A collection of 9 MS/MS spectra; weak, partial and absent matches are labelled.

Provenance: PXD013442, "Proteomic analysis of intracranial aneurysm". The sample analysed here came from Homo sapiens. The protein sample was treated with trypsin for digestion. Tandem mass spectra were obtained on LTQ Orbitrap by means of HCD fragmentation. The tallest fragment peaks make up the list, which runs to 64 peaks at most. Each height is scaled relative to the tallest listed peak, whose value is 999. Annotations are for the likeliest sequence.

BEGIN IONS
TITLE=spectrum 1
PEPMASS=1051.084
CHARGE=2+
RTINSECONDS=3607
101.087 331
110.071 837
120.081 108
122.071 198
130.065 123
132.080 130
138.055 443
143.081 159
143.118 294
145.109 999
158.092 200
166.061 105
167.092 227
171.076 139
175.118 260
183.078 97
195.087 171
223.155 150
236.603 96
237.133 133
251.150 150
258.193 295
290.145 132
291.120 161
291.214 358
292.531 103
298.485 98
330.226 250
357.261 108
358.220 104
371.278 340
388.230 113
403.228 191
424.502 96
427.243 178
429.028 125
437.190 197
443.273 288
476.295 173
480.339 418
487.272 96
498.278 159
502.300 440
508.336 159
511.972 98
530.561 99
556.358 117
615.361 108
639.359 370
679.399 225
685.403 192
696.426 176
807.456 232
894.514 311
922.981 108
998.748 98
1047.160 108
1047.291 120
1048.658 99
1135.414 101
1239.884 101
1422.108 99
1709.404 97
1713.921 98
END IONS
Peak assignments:
175.12  y_1
290.15  y_2
403.23  y_3
502.30  y_4
639.36  y_5
894.51  y_8
258.19  b_1
371.28  b_2
508.34  b_3
679.40  b_5
807.46  b_6
158.09  y_1-NH3
480.34  a_3
437.19  int. HGNQ
110.07  immonium H
145.11  cleaved tag
Assignment: (itraq4)-IIHGNQIATN(deam)GVVHVIDR
Chance of being right: 90%
Calculated monoisotopic mass: 2100.1562 Da; Explained intensity: 43%; Protein match: Periostin (POSTN, Q15063); Protein positions: 211-228; Species: Homo sapiens

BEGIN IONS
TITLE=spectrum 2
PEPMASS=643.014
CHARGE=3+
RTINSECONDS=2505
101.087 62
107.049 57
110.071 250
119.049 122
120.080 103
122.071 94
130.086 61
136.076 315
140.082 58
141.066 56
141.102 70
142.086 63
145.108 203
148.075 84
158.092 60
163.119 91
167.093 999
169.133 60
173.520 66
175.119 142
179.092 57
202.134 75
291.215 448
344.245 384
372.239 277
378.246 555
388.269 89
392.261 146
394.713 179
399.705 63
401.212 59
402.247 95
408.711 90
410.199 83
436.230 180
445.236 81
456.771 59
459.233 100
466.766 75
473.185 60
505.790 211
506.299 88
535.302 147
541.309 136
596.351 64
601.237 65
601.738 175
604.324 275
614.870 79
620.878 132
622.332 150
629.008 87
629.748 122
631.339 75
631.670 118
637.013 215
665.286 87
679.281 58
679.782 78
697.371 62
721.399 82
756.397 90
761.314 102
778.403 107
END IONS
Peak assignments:
175.12  y_1
401.21  y_3
505.79  y_9²⁺
778.40  y_13²⁺
202.13  b_1
372.24  b_3
535.30  b_4
622.33  b_5
408.71  b_6²⁺
459.23  b_7²⁺
158.09  y_1-NH3
604.32  b_5-H2O
399.71  b_6-H2O²⁺
344.25  a_3
637.01  precursor-H2O³⁺
110.07  immonium H
136.08  immonium Y
145.11  cleaved tag
Assignment: (itraq4)-GGIYSH(cam)TPVSLGRPER
Chance of being right: 90%
Calculated monoisotopic mass: 1926.0193 Da; Explained intensity: 35%; Protein match: Tubulointerstitial nephritis antigen-like (TINAGL1, Q9GZM7); Protein positions: 378-393; Species: Homo sapiens

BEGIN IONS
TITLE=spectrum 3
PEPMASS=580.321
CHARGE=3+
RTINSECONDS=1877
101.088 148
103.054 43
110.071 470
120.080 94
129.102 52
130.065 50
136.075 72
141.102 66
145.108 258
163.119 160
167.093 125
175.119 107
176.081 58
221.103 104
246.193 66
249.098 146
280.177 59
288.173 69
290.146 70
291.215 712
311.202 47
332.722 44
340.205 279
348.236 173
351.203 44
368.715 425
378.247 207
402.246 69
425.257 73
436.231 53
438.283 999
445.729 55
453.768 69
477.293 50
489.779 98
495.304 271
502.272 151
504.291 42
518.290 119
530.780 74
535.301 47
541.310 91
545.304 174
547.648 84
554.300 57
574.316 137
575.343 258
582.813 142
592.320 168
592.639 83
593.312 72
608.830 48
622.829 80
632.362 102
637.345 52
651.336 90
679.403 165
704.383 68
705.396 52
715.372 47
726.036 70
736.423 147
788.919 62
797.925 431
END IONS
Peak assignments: none
Assignment: no reliable match

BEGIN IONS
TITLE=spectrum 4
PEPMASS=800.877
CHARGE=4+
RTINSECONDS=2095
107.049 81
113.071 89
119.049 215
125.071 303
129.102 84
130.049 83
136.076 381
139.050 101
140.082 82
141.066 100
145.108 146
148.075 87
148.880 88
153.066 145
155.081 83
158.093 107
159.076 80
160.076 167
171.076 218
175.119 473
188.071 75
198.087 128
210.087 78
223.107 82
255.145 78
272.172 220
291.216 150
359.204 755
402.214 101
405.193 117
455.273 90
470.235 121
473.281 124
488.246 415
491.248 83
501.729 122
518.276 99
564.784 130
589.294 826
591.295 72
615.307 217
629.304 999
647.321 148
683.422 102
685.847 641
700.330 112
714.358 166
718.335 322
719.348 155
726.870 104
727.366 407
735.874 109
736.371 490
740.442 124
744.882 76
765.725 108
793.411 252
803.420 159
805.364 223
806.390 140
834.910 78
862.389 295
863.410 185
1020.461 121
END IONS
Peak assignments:
175.12  y_1
272.17  y_2
359.20  y_3
488.25  y_4
589.29  y_5
718.34  y_6
805.36  y_7
862.39  y_8
1020.46  y_10
405.19  b_2
518.28  b_3
647.32  b_4
803.42  b_5
402.21  b_5²⁺
564.78  b_9²⁺
629.30  b_10²⁺
685.85  b_11²⁺
736.37  b_12²⁺
158.09  y_1-NH3
255.15  y_2-NH3
470.24  y_4-H2O
700.33  y_6-H2O
501.73  y_10-H2O²⁺
141.07  int. GT-H2O
155.08  int. PG
159.08  int. GT
136.08  immonium Y
145.11  cleaved tag
Assignment: (itraq4)-MELERPGGNEITRGGSTSYGTGSETESPR isolated at M+1
Chance of being right: 99%
Calculated monoisotopic mass: 3198.4969 Da; Explained intensity: 62%; Protein match: Fibrinogen alpha chain (FGA, P02671); Protein positions: 259-287; Species: Homo sapiens

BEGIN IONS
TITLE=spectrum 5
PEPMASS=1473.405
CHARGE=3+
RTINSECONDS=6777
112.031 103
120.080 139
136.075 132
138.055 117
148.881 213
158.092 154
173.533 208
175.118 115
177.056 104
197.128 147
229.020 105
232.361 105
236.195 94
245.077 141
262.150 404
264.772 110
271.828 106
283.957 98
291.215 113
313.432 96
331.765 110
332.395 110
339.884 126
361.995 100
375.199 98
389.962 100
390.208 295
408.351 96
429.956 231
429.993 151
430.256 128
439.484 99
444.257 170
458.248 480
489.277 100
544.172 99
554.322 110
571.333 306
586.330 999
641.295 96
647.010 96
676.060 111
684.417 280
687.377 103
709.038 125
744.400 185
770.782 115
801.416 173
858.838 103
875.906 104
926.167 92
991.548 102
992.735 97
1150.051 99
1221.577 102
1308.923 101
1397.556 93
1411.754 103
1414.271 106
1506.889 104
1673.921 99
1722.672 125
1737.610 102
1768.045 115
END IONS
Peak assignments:
175.12  y_1
262.15  y_2
390.21  y_3
489.28  y_4
586.33  y_5
687.38  y_6
744.40  y_7
801.42  y_8
458.25  b_3
571.33  b_4
684.42  b_5
158.09  y_1-NH3
430.26  a_3
136.08  immonium Y
Assignment: (itraq4)-QGQIIYNWQGAQSTQDEVAASAILTAQLDEELGGTPVQSR isolated at M+1
Chance of being right: 70%
Close rivals: (itraq4)-QGQIIYN(deam)WQGAQSTQDEVAASAILTAQLDEELGGTPVQSR (10%)
The extra dalton could be deamidation or an isotope peak.

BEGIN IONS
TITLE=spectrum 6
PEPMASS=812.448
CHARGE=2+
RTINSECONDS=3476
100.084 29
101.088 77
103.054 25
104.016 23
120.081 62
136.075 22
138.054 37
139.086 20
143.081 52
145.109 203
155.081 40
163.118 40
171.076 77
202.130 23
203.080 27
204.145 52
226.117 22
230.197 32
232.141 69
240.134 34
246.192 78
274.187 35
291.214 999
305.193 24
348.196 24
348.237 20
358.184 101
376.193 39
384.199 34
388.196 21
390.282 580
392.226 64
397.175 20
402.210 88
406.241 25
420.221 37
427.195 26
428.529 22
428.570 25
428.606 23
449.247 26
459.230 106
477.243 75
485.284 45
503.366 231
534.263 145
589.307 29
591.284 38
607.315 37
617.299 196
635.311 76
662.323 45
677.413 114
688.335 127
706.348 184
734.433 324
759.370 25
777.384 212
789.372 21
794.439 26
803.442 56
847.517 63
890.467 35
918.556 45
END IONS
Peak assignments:
291.21  y_1
390.28  y_2
503.37  y_3
677.41  y_4
734.43  y_5
847.52  y_6
918.56  y_7
232.14  b_1
420.22  b_3
477.24  b_4
534.26  b_5
635.31  b_6
706.35  b_7
777.38  b_8
890.47  b_9
274.19  y_1-NH3
402.21  b_3-H2O
459.23  b_4-H2O
617.30  b_6-H2O
688.34  b_7-H2O
759.37  b_8-H2O
204.15  a_1
305.19  a_2
392.23  a_3
449.25  a_4
607.32  a_6
803.44  precursor-H2O²⁺
143.08  int. AA
145.11  cleaved tag
Assignment: (itraq4)-STSGGTAALGC(pam)LVK(itraq4)
Chance of being right: 90%
Calculated monoisotopic mass: 1622.8905 Da; Explained intensity: 77%

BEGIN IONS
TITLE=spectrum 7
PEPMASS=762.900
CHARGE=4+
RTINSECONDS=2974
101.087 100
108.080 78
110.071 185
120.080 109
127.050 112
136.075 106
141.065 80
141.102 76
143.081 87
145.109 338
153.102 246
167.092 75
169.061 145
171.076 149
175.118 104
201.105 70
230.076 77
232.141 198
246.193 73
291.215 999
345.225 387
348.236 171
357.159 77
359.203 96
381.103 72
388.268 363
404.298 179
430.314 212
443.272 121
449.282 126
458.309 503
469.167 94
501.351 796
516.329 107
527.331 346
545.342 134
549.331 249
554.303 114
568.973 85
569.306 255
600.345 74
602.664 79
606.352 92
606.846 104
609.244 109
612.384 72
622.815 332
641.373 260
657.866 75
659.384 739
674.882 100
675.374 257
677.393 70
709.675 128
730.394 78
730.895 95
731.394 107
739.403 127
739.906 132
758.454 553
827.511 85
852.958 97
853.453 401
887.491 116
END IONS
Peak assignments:
291.22  y_1
404.30  y_2
501.35  y_3
827.51  y_6
549.33  y_8²⁺
606.85  y_9²⁺
675.37  y_10²⁺
739.40  y_11²⁺
853.45  y_13²⁺
569.31  y_13³⁺
232.14  b_1
345.23  b_2
458.31  b_3
545.34  b_4
659.38  b_5
758.45  b_6
887.49  b_7
612.38  y_4-NH3
730.39  y_11-H2O²⁺
730.90  y_11-NH3²⁺
527.33  b_4-H2O
641.37  b_5-H2O
430.31  a_3
230.08  int. DN
357.16  int. PMQ
609.24  int. PMQHN(deam)
110.07  immonium H
145.11  cleaved tag
731.39  y_11-NH3²⁺ isotope
739.91  y_11²⁺ isotope
Assignment: (itraq4)-SLLSNVEGDNAVPMQHN(deam)NRPTQPLK(itraq4)
Chance of being right: 65%
Close rivals: (itraq4)-SLLSNVEGDNAVPMQHNN(deam)RPTQPLK(itraq4) (15%); (itraq4)-SLLSNVEGDNAVPMQ(deam)HNNRPTQPLK(itraq4) (15%)
Same sequence; the site is what is uncertain.
Protein match: Carbonic anhydrase 1 (CA1, P00915); Protein positions: 229-253; Species: Homo sapiens

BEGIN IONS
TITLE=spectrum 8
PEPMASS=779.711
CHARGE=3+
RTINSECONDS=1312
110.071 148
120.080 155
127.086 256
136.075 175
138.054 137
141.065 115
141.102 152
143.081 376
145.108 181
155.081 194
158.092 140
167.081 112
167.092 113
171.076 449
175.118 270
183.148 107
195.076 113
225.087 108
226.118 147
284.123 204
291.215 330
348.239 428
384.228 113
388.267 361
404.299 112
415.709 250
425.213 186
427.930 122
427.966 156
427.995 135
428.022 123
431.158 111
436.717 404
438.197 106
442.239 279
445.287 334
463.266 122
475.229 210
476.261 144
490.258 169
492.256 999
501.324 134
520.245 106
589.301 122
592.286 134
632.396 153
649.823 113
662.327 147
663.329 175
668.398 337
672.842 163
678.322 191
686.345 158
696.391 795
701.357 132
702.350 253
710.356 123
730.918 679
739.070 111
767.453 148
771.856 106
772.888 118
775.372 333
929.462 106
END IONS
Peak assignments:
175.12  y_1
492.26  y_4
678.32  y_6
775.37  y_7
436.72  y_8²⁺
696.39  b_6
490.26  b_9²⁺
592.29  b_11²⁺
158.09  y_1-NH3
475.23  y_4-NH3
668.40  a_6
226.12  int. GAP
284.12  int. PGE
431.16  int. PGEM(ox)
120.08  immonium F
145.11  cleaved tag
Assignment: (itraq4)-RGPP(ox)GAPGEM(ox)GPQGPPGEP(ox)GFR
Chance of being right: 35%

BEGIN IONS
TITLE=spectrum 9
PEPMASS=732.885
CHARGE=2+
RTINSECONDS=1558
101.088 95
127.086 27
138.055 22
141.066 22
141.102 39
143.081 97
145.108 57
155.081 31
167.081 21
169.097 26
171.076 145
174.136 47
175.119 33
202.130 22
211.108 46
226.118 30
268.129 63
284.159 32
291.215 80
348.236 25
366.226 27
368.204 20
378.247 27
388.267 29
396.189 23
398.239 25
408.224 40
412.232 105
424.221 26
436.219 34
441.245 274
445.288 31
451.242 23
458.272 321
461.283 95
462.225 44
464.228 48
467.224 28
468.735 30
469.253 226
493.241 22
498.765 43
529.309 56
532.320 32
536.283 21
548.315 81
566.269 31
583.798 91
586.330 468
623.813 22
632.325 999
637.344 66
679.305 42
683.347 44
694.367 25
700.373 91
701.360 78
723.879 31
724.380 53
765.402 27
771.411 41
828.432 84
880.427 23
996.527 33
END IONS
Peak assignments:
175.12  y_1
458.27  y_4
529.31  y_5
586.33  y_6
700.37  y_7
771.41  y_8
828.43  y_9
996.53  y_11
498.77  y_11²⁺
583.80  y_13²⁺
632.33  y_14²⁺
202.13  b_1
412.23  b_3
469.25  b_4
637.34  b_6
694.37  b_7
765.40  b_8
441.25  y_4-NH3
683.35  y_7-NH3
623.81  y_14-NH3²⁺
451.24  b_4-H2O
174.14  a_1
723.88  precursor-H2O²⁺
724.38  precursor-NH3²⁺
127.09  int. GP-CO
141.10  int. PA-CO
143.08  int. P(ox)G-CO
155.08  int. GP
169.10  int. PA
171.08  int. P(ox)G
211.11  int. PP(ox)
226.12  int. GPA
268.13  int. PP(ox)G
284.16  int. P(ox)GL
396.19  int. P(ox)GPAG
436.22  int. PP(ox)GPA
467.22  int. P(ox)GPAGA
493.24  int. PP(ox)GPAG
145.11  cleaved tag
Assignment: (itraq4)-GPP(ox)GPAGANGAP(ox)GLR
Chance of being right: 75%